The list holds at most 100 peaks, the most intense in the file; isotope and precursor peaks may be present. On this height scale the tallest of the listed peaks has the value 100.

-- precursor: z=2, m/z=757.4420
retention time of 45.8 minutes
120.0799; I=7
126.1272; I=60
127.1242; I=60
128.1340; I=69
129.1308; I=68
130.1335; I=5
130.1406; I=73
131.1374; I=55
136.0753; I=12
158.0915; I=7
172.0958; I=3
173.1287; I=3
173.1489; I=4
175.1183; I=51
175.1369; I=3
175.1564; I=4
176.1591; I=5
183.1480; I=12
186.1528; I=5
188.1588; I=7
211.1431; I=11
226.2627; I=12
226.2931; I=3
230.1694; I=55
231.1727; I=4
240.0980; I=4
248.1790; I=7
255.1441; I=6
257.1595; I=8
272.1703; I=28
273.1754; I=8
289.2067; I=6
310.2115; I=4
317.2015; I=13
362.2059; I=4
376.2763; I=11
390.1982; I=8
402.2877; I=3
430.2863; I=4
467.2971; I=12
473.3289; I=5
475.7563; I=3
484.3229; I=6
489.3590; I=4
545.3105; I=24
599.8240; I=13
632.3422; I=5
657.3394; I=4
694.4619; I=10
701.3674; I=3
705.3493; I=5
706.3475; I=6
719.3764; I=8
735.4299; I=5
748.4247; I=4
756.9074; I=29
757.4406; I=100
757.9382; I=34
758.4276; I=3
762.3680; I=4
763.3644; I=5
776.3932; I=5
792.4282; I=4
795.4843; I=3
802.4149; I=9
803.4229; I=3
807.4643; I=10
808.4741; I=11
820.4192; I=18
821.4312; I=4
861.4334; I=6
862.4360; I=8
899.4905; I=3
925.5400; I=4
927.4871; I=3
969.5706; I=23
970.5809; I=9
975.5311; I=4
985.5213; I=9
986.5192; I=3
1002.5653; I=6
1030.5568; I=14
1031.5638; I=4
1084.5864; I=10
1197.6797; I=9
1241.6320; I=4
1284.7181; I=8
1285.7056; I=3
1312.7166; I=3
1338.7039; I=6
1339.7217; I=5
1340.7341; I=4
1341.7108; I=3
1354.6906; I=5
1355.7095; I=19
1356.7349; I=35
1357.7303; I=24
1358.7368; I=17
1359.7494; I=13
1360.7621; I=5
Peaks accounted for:
y1 +R	175.1183
y4 +PIV	484.3229
y6 +PL	694.4619
y9 +SST	969.5706
y10 +D	1084.5864
y11 +L	1197.6797
b1 +(+229.16)-S	317.2015
b2 +L	430.2863
b3 +D	545.3105
b4 +S	632.3422
b5 +S	719.3764
b6 +T	820.4192
b8 +PL	1030.5568
y1-NH3	158.0915
y2-NH3	257.1595
y4-NH3	467.2971
b5-H2O	701.3674
b6-H2O	802.4149
a1	289.2067
a2	402.2877
a6	792.4282
a8	1002.5653
parent^2+	757.4406
internal-PIV	310.2115
tag ion	230.1694
tag reporter	126.1272
tag reporter	127.1242
tag reporter	128.1340
tag reporter	129.1308
tag reporter	130.1335
tag reporter	130.1406
tag reporter	131.1374
tag ion M+1	231.1727
parent^2+ M+1	757.9382
b6-H2O M+1	803.4229
y9 M+1	970.5809
b8 M+1	1031.5638
Peptide: (+229.16)-SLDSSTPLPIVR
Match confidence: 99%
PTMs: a TMT 6/10/11-plex tag on the N-terminus | Chemical formula: C64[13C]4H117N16[15N]O21 | Share of listed intensity explained: 64% | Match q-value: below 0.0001 | From protein: Unhealthy ribosome biogenesis protein 2 homolog (URB2, Q14146) | Measured neutral mass: 1512.869 Da

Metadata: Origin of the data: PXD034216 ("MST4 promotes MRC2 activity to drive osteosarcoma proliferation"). Sample organism: Homo sapiens. Recorded for this sample: strain: SaOS-2; material: osteosarcoma cells; tmt mix: MST4 overexpression and empty vector control, three replicates each. Proteins were digested with trypsin. Acquired on Orbitrap Fusion with HCD.